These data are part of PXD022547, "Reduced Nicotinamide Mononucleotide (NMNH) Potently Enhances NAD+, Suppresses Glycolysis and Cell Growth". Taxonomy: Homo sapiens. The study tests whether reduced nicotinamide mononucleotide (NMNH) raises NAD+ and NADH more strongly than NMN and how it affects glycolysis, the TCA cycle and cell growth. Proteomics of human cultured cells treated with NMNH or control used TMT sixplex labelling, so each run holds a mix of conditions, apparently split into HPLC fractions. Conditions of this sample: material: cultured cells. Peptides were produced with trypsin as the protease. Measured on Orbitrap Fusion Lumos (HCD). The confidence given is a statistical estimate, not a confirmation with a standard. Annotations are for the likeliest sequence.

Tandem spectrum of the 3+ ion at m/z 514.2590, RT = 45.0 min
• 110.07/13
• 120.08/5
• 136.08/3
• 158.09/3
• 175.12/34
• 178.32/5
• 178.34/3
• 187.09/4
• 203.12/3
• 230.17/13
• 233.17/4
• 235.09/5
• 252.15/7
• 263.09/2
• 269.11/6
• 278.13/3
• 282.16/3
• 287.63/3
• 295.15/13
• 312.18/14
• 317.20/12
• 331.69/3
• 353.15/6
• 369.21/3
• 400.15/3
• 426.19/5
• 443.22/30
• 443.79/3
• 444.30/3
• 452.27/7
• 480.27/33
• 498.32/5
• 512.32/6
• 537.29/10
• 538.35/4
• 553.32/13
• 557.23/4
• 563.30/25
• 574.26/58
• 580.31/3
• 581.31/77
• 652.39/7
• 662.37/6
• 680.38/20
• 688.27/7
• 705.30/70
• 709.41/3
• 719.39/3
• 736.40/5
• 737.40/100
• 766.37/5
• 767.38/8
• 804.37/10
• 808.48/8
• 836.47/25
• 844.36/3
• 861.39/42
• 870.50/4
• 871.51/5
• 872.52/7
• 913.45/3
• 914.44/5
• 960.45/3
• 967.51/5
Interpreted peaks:
y_1 175.12
y_2 312.18
y_3 443.22
y_4 574.26
y_4++ 287.63
y_5 705.30
y_5++ 353.15
y_6 804.37
y_7 861.39
y_8 960.45
b_1 317.20
b_2 480.27
b_3 581.31
b_4 680.38
b_5 737.40
b_6 836.47
b_7 967.51
y_1-NH3 158.09
y_2-NH3 295.15
y_3-NH3 426.19
y_4-NH3 557.23
y_5-NH3 688.27
y_7-NH3 844.36
b_3-H2O 563.30
b_4-H2O 662.37
b_5-H2O 719.39
a_2 452.27
a_3 553.32
a_4 652.39
a_5 709.41
a_6 808.48
int. MM-CO 235.09
int. MM 263.09
int. MH 269.11
int. MMH 400.15
imm H 110.07
imm Y 136.08
intact tag 230.17
Candidate: [TMT6plex]-SYTVGVMMMHR [99%]
Calculated monoisotopic mass: 1539.7563 Da; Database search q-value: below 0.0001; Source protein: Serpin H1 (SERPINH1, P50454); Observed mass: 1539.755 Da